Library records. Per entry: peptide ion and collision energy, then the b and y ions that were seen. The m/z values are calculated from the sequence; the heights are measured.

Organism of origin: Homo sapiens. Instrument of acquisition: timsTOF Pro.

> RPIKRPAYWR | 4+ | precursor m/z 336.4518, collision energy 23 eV
* 254.16 -> 61 b2
* 326.22 -> 41 b5++
* 346.68 -> 28 y5++
* 361.20 -> 89 y2
* 367.25 -> 38 b3
* 374.75 -> 56 b6++
* 410.27 -> 65 b7++
* 424.73 -> 100 y6++
* 488.78 -> 80 y7++
* 495.34 -> 35 b4
* 524.26 -> 25 y3
* 545.32 -> 54 y8++
* 595.30 -> 49 y4
* 651.44 -> 20 b5
* 692.35 -> 72 y5

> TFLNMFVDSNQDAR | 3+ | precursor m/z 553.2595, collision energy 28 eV
* 246.16 -> 95 y2
* 361.18 -> 60 y3
* 362.21 -> 8 b3
* 452.71 -> 100 y8++
* 476.25 -> 62 b4
* 489.24 -> 52 y4
* 603.28 -> 43 y5
* 607.29 -> 94 b5
* 690.32 -> 58 y6
* 754.36 -> 65 b6
* 805.34 -> 77 y7
* 904.41 -> 23 y8
* 1051.48 -> 36 y9

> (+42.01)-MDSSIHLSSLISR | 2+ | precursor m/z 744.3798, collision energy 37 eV
* 375.24 -> 48 y3
* 488.32 -> 48 y4
* 575.35 -> 31 y5
* 662.38 -> 100 y6
* 713.29 -> 62 b6
* 826.38 -> 39 b7
* 912.53 -> 36 y8
* 1000.44 -> 37 b9

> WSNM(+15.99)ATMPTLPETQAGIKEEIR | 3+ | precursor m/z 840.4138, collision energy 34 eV
* 288.20 -> 57 y2
* 388.16 -> 6 b3
* 417.25 -> 14 y3
* 458.27 -> 54 y8++
* 535.20 -> 59 b4
* 606.23 -> 52 b5
* 674.38 -> 70 y5
* 685.87 -> 70 y12++
* 787.47 -> 58 y6
* 792.93 -> 40 y14++
* 841.46 -> 52 y15++
* 844.49 -> 71 y7
* 906.98 -> 37 y16++
* 915.53 -> 34 y8
* 957.50 -> 100 y17++
* 993.02 -> 61 y18++
* 1052.00 -> 43 b19++
* 1123.56 -> 55 y20++
* 1144.63 -> 43 y10
* 1173.06 -> 68 b21++

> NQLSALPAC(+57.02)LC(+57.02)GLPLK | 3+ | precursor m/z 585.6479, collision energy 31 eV
* 356.19 -> 79 b3
* 357.25 -> 85 y3
* 527.36 -> 100 y5
* 687.39 -> 57 y6
* 1031.54 -> 44 y9
* 1128.59 -> 31 y10